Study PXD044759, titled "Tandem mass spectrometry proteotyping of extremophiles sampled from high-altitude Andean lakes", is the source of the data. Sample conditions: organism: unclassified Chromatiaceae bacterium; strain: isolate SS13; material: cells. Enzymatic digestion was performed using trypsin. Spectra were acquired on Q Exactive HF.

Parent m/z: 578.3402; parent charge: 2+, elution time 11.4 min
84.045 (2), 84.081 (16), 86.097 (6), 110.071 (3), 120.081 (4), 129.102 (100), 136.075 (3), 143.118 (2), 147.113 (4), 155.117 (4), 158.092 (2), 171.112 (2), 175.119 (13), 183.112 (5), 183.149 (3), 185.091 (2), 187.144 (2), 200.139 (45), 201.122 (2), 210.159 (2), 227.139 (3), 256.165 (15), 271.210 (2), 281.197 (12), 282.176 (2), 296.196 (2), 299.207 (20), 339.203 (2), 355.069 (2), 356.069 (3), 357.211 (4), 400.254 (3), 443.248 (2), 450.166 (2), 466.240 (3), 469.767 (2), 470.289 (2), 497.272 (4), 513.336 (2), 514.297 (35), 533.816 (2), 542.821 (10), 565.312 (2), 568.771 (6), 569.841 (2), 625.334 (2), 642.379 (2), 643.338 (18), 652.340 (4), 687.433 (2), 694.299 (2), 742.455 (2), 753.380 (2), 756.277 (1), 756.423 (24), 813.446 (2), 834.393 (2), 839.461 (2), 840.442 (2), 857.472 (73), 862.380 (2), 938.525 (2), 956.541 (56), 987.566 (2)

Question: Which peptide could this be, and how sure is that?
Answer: AKVTLEPLER
Assignment confidence: 0.99

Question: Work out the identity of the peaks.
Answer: 84.05 [Imm-E-H2O] | 84.08 [Imm-K-NH3] | 86.10 [Imm-L/I] | 158.09 [y1-NH3] | 175.12 [y1] | 183.11 [b2-NH3] | 200.14 [b2] | 201.12 [int(VT)] | 271.21 [a3] | 281.20 [b3-H2O] | 299.21 [b3] | 400.25 [b4] | 443.25 [int(VTLE)] | 469.77 [y8-H2O^2] | 497.27 [y4-NH3] | 513.34 [b5] | 514.30 [y4] | 533.82 [y9-H2O^2] | 542.82 [y9^2] | 625.33 [y5-H2O] | 642.38 [b6] | 643.34 [y5] | 756.42 [y6] | 839.46 [y7-H2O] | 840.44 [y7-NH3] | 857.47 [y7] | 938.53 [y8-H2O] | 956.54 [y8]

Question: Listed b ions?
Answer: b2, b3, b4, b5 and b6.

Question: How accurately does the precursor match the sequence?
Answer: Referenced to the computed m/z of 578.3402, the error is -0.1 ppm.

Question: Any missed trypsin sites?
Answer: 1 missed: after K2.